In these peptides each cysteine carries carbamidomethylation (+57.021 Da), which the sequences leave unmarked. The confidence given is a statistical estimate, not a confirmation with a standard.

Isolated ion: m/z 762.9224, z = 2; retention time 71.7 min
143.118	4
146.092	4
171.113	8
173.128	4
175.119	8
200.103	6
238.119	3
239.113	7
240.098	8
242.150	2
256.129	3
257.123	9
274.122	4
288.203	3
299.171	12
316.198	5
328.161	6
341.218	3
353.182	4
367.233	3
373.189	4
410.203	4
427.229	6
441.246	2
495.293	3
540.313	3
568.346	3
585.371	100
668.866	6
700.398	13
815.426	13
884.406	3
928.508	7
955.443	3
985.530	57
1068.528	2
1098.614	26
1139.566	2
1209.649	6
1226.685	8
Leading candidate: VAQQLGLDDPSIIR, probability 0.99
Molecular formula: C66H113N19O22; Calculated monoisotopic mass: 1523.8308 Da; Error: -0.3 ppm; Explained intensity: 81%; Bonds covered: 10 of 13; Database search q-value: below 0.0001; Source protein: ubiquitinyl hydrolase 1 (KK1_010291, A0A151TVL2); Position in protein: 822-835; Taxon: Cajanus cajan; Neutral mass: 1523.830 Da; Order taken from the database: V1-A2, P10-I12
Fragment ions:
175.119  y1
288.203  y2
585.371  y5
700.398  y6
815.426  y7
928.508  y8
985.530  y9
1098.614  y10
171.113  b2
299.171  b3
427.229  b4
540.313  b5
568.346  y5-17
1209.649  y11-17
668.866  y12-18^2
410.203  b4-17
143.118  a2
200.103  internal AQ
242.150  internal QL
257.123  internal QQ
328.161  internal AQQ
441.246  internal AQQL

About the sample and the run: Sample source (organism): Cajanus cajan. The sample: material: leaf. Digestion: trypsin. The instrument in this experiment was Q Exactive HF.